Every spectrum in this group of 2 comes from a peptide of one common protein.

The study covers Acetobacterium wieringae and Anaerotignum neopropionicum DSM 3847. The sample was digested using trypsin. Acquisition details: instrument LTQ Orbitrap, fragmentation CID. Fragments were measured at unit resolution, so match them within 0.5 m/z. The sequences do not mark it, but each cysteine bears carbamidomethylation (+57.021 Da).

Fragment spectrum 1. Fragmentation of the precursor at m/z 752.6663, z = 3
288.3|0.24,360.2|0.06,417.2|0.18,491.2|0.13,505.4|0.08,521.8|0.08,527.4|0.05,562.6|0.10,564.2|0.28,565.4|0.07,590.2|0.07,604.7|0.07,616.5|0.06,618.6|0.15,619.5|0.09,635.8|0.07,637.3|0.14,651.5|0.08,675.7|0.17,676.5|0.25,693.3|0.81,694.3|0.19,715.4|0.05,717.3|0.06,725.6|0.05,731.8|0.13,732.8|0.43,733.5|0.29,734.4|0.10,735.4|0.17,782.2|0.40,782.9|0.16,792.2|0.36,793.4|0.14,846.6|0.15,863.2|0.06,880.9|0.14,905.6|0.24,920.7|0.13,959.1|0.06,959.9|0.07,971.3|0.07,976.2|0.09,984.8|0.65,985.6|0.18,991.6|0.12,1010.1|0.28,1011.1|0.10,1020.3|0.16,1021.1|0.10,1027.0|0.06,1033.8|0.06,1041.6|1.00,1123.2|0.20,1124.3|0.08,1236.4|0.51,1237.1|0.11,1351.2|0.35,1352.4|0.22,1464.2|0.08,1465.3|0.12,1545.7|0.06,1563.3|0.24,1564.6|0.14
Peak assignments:
288.3,y2 +IR
417.2,y3 +E
564.2,y4 +M(ox)
693.3,y5 +E
792.2,y6 +V
905.6,y7 +L
1020.3,y8 +D
637.3,b5
880.9,b7 +DE
1010.1,b8 +E
1123.2,b9 +L
562.6,b9²⁺
1236.4,b10 +L
618.6,b10²⁺
1351.2,b11 +D
676.5,b11²⁺
732.8,b12²⁺ +L
782.2,b13²⁺ +V
846.6,b14²⁺ +E
920.7,b15²⁺ +M(ox)
984.8,b16²⁺ +E
1041.6,b17²⁺ +I
863.2,b7-H2O
565.4,y4+i
694.3,y5+i
793.4,y6+i
1011.1,b8+i
1021.1,y8+i
1124.3,b9+i
1352.4,b11+i
Assignment: CDM(ox)VDDEELLDLVEM(ox)EIR (prob. 99%)

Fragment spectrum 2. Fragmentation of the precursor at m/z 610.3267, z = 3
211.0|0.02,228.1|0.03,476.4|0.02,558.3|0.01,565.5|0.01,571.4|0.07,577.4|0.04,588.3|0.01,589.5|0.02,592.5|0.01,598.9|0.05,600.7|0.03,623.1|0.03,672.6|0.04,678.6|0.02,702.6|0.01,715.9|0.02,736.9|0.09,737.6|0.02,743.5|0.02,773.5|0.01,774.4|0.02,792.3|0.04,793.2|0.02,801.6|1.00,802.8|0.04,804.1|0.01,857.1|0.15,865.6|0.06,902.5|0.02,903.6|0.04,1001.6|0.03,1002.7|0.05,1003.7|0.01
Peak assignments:
903.6,y8
1002.7,y9 +V
623.1,y11²⁺ +EI
672.6,y12²⁺ +V
736.9,y13²⁺ +E
801.6,y14²⁺ +E
865.6,y15²⁺ +Q
228.1,b2 +VQ
1003.7,y9+i
Assignment: VQEEVEIVGLAEETRK (prob. 99%)

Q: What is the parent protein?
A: Elongation factor Tu (tuf, A0A136WDQ3, Anaerotignum neopropionicum).

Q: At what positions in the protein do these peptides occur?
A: CDMVDDEELLDLVEMEIR (139-156), VQEEVEIVGLAEETRK (241-256).

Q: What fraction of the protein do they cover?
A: Of the 397 residues in the protein, the peptides cover 34, or 9%.